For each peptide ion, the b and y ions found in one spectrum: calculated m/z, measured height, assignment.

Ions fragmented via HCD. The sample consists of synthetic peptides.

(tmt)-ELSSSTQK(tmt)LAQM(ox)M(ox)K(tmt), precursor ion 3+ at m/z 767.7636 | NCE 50
359.213 : 100% "b1"
376.276 : 28% "y1"
472.297 : 40% "b2"
523.311 : 1% "y2"
559.329 : 31% "b3"
646.361 : 33% "b4"
660.382 : 21% "b8++"
716.924 : 11% "b9++"
733.393 : 22% "b5"
752.443 : 6% "b10++"
834.441 : 17% "b6"
962.499 : 22% "b7"
963.507 : 9% "b13++"
1319.757 : 2% "b8"

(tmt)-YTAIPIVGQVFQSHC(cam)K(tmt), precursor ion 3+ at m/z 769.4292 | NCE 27
337.186 : 22% "y3++"
376.276 : 31% "y1"
380.702 : 21% "y4++"
393.234 : 8% "b1"
444.732 : 10% "y5++"
518.266 : 57% "y6++"
536.306 : 49% "y2"
565.318 : 15% "b3"
567.800 : 12% "y7++"
631.829 : 7% "y8++"
660.340 : 23% "y9++"
673.365 : 41% "y3"
678.402 : 100% "b4"
709.874 : 15% "y10++"
760.397 : 61% "y4"
814.943 : 40% "y12++"
885.991 : 13% "b14++"
957.527 : 7% "y15++"
966.006 : 9% "b15++"
987.608 : 17% "b7"
1035.524 : 37% "y6"
1044.629 : 6% "b8"
1134.593 : 5% "y7"
1172.688 : 12% "b9"
1271.756 : 9% "b10"
1319.673 : 6% "y9"

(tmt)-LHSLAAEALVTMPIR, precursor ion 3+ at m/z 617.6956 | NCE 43
175.119 : 25% "y1"
240.660 : 29% "b2++"
284.176 : 60% "b3++"
288.203 : 2% "y2"
340.718 : 53% "b4++"
343.254 : 22% "b1"
376.237 : 100% "b5++"
385.256 : 25% "y3"
411.755 : 30% "b6++"
476.277 : 33% "b7++"
480.313 : 32% "b2"
511.795 : 9% "b8++"
516.296 : 17% "y4"
567.345 : 47% "b3"
617.344 : 50% "y5"
680.429 : 19% "b4"
716.412 : 39% "y6"
751.466 : 21% "b5"
822.503 : 11% "b6"
829.496 : 19% "y7"
900.534 : 14% "y8"
951.546 : 8% "b7"
1022.583 : 6% "b8"
1029.576 : 6% "y9"
1100.613 : 6% "y10"
1171.650 : 3% "y11"

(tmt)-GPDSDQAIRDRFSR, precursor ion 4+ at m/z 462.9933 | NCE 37
175.119 : 7% "y1"
262.151 : 3% "y2"
283.164 : 34% "y4++"
287.192 : 34% "b1"
340.677 : 5% "y5++"
340.861 : 3% "y8+++"
383.548 : 100% "y9+++"
409.219 : 9% "y3"
421.890 : 3% "y10+++"
450.901 : 46% "y11+++"
475.270 : 2% "y7++"
480.918 : 3% "b11+++"
489.243 : 1% "y12+++"
499.271 : 51% "b3"
510.789 : 3% "y8++"
521.594 : 15% "y13+++"
558.951 : 3% "b13+++"
574.818 : 3% "y9++"
585.309 : 3% "b9++"
586.303 : 10% "b4"
642.823 : 6% "b10++"
675.847 : 2% "y11++"
701.330 : 27% "b5"
733.361 : 1% "y12++"
829.389 : 1% "b6"

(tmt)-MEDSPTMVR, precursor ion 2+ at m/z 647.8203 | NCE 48
175.119 : 100% "y1"
274.187 : 12% "y2"
361.211 : 27% "b1"
405.228 : 7% "y3"
490.253 : 23% "b2"
506.276 : 3% "y4"
603.328 : 12% "y5"
605.280 : 79% "b3"
690.360 : 45% "y6"
692.312 : 48% "b4"
789.365 : 5% "b5"
805.387 : 4% "y7"
890.413 : 12% "b6"
934.430 : 2% "y8"
1021.453 : 1% "b7"

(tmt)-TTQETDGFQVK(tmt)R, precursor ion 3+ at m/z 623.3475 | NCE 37
175.119 : 18% "y1"
316.226 : 1% "y3++"
331.218 : 8% "b1"
380.256 : 2% "y4++"
432.266 : 8% "b2"
453.790 : 2% "y5++"
482.301 : 100% "y6++"
532.377 : 1% "y2"
539.814 : 2% "y7++"
560.324 : 12% "b3"
590.338 : 11% "y8++"
631.445 : 2% "y3"
654.859 : 4% "y9++"
689.367 : 15% "b4"
718.888 : 5% "y10++"
759.504 : 2% "y4"
769.412 : 15% "y11++"
790.414 : 5% "b5"
847.462 : 13% "b11++"
905.441 : 34% "b6"
962.463 : 13% "b7"
963.594 : 6% "y6"
1078.621 : 3% "y7"
1109.531 : 5% "b8"
1179.668 : 4% "y8"
1237.590 : 3% "b9"
1308.711 : 4% "y9"
1336.658 : 2% "b10"
1436.770 : 1% "y10"
1537.817 : 2% "y11"

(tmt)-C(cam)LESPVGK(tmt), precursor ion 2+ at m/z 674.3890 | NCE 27
315.213 : 1% "y4++"
358.729 : 1% "y5++"
376.276 : 21% "y1"
390.201 : 88% "b1"
433.297 : 52% "y2"
503.285 : 41% "b2"
532.366 : 8% "y3"
629.418 : 100% "y4"
632.328 : 97% "b3"
716.450 : 80% "y5"
719.360 : 69% "b4"
845.493 : 24% "y6"
915.481 : 13% "b6"
958.577 : 26% "y7"
972.502 : 5% "b7"

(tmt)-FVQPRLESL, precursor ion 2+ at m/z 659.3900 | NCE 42
132.102 : 12% "y1"
219.134 : 16% "y2"
377.239 : 59% "b1"
429.263 : 18% "b5++"
461.261 : 8% "y4"
476.307 : 60% "b2"
550.327 : 12% "b7++"
593.843 : 6% "b8++"
604.366 : 100% "b3"
701.418 : 4% "b4"
714.414 : 18% "y6"
842.473 : 9% "y7"
941.541 : 18% "y8"

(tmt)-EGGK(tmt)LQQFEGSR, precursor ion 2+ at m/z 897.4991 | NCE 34
175.119 : 46% "y1"
319.172 : 95% "y3"
359.213 : 54% "b1"
416.234 : 12% "b2"
448.215 : 11% "y4"
536.332 : 10% "b6++"
595.283 : 12% "y5"
600.361 : 13% "b7++"
661.375 : 7% "y9++"
689.886 : 7% "y10++"
718.396 : 100% "y11++"
723.342 : 12% "y6"
738.417 : 26% "b9++"
766.927 : 11% "b10++"
810.443 : 25% "b11++"
830.514 : 23% "b4"
851.401 : 17% "y7"
943.598 : 10% "b5"
964.485 : 11% "y8"
1071.656 : 10% "b6"
1199.715 : 8% "b7"
1346.783 : 7% "b8"
1435.786 : 18% "y11"
1475.826 : 14% "b9"
1619.879 : 16% "b11"

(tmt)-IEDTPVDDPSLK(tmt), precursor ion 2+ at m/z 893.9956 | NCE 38
343.254 : 29% "b1"
376.276 : 45% "y1"
472.297 : 18% "b2"
489.360 : 11% "y2"
576.392 : 6% "y3"
587.324 : 70% "b3"
673.445 : 100% "y4"
688.371 : 19% "b4"
785.424 : 1% "b5"
788.472 : 9% "y5"
884.493 : 3% "b6"
903.498 : 3% "y6"
999.520 : 10% "b7"
1099.620 : 6% "y8"
1114.547 : 20% "b8"
1200.667 : 3% "y9"

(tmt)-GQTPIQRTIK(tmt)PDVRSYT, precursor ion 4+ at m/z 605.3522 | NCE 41
120.066 : 9% "y1"
283.129 : 4% "y2"
287.192 : 16% "b1"
415.250 : 38% "b2"
505.801 : 8% "b7++"
516.298 : 83% "b3"
526.262 : 3% "y4"
528.000 : 12% "b10+++"
556.325 : 3% "b8++"
560.350 : 2% "b11+++"
597.838 : 5% "y8++"
598.693 : 91% "b12+++"
612.867 : 4% "b9++"
625.330 : 100% "y5"
631.716 : 9% "b13+++"
635.037 : 2% "y14+++"
654.380 : 10% "y9++"
683.749 : 2% "b14+++"
704.904 : 7% "y10++"
726.435 : 15% "b5"
782.954 : 6% "y11++"
837.410 : 9% "y7"
854.493 : 4% "b6"
952.052 : 4% "y14++"
1002.576 : 3% "y15++"
1224.726 : 1% "b9"

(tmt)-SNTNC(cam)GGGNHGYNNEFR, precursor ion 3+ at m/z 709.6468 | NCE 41
175.119 : 75% "y1"
317.202 : 22% "b1"
322.187 : 69% "y2"
431.245 : 34% "b2"
518.733 : 15% "y8++"
532.293 : 40% "b3"
565.273 : 13% "y4"
646.336 : 46% "b4"
679.316 : 24% "y5"
806.366 : 13% "b5"
842.379 : 30% "y6"
863.388 : 12% "b6"
899.401 : 100% "y7"
920.409 : 12% "b7"
977.431 : 20% "b8"
1036.459 : 19% "y8"
1091.474 : 31% "b9"
1321.567 : 8% "y12"

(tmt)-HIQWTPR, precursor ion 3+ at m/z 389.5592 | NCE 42
175.119 : 28% "y1"
184.118 : 13% "b1++"
272.172 : 29% "y2"
304.690 : 2% "b3++"
367.229 : 100% "b1"
373.219 : 9% "y3"
480.313 : 11% "b2"
559.299 : 9% "y4"
608.372 : 2% "b3"
687.357 : 3% "y5"